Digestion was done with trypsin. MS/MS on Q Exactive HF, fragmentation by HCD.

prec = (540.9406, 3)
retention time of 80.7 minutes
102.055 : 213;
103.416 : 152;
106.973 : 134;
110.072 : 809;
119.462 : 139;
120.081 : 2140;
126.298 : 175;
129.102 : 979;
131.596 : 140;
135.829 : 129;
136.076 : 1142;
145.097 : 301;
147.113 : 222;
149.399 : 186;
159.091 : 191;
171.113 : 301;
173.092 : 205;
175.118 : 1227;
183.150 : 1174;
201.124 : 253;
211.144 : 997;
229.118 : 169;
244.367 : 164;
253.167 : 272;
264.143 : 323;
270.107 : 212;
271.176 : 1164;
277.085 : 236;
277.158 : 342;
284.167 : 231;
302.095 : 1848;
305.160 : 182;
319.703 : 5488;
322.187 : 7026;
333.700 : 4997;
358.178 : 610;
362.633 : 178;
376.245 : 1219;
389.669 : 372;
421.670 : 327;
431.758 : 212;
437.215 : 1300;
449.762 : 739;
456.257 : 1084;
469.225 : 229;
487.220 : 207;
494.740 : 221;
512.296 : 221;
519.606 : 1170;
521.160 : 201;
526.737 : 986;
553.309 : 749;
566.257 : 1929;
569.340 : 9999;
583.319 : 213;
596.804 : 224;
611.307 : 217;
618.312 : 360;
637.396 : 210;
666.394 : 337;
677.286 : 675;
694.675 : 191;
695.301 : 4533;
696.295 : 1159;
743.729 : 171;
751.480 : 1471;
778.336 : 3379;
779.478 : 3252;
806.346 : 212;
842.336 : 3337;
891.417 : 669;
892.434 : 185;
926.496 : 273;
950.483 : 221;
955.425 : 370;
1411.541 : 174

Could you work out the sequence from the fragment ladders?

Precursor m/z = 540.9406, charge = 3+, neutral mass = 1619.800 Da.

The y ladder begins at 19.018 (water plus a proton) and is read from the C-terminus:
y1 175.118: +156.100 = R
y2 322.187: +147.069 = F
y3 437.215: +115.028 = D
y4 566.257: +129.042 = E
y5 695.301: +129.044 = E
y6 842.336: +147.035 = M(+15.99)
y7 955.425: +113.089 = L/I
Delta (MH+ - last y): 665.38 = an open gap

From a start of one proton (1.007), the b ions read from the N-terminal end:
b(n) 456.257: +455.250 = an open gap
b(n) 569.340: +113.083 = L/I
b(n) 666.394: +97.054 = P
b(n) 779.478: +113.084 = L/I

That gives {455.250}LPLM[+15.9949]EEDFR; these steps do not settle the rest. L = Leu or Ile.

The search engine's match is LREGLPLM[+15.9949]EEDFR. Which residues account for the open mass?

LREG accounts for the 455.250 gap (calc. 455.249).
Whole peptide: calculated 1619.798 Da, measured 1619.800.

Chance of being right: 0.99
Fragment annotation: y1 175.118, y2 322.187, y3 437.215, y4 566.257, y5 695.301, y6 842.336, y6(2+) 421.670, y7 955.425, y8(2+) 526.737, b4 456.257, b5 569.340, b6 666.394, b6(2+) 333.700, b7 779.478, y2-NH3 305.160, y5-H2O 677.286, y6-CH4SO 778.336, y6-CH4SO(2+) 389.669, y7-CH4SO 891.417, y8-CH4SO(2+) 494.740, b2-NH3 253.167, a7 751.480, precursor-CH4SO(3+) 519.606, internal GL 171.113, internal LP-CO 183.150, internal LP 211.144, internal M[+15.9949]E 277.085, internal PLM[+15.9949] 358.178, internal PLM[+15.9949]E 487.220, immonium E 102.055, immonium F 120.081